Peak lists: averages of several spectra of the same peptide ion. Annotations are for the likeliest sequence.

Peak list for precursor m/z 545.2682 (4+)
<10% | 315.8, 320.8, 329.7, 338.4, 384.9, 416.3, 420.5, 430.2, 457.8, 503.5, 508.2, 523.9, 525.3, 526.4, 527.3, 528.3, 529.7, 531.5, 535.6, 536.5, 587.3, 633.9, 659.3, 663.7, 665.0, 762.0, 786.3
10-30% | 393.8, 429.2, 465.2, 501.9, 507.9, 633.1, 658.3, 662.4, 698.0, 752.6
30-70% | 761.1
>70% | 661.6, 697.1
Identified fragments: {"633.1": "y10++", "661.6": "y11++", "697.1": "y12++", "465.2": "y12+++", "761.1": "y13++", "507.9": "y13+++", "429.2": "b4", "658.3": "b7", "329.7": "b7++", "786.3": "b8", "393.8": "b8++", "457.8": "b10++", "430.2": "b4 isotope", "659.3": "b7 isotope"}
Peptide candidates:
- YHAGSAAQAGC[Carbamidomethyl]VVLDEAFRR	90%
Elemental formula: C93H144N30O29S
Protein match: Beta-hexosaminidase subunit alpha (Hexa, Q641X3)
Residues: 48-67
Taxon: Rattus norvegicus

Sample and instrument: Material from Rattus norvegicus was analysed. Spectra were acquired by CID fragmentation. Expect fragment mass errors of up to 0.5 m/z.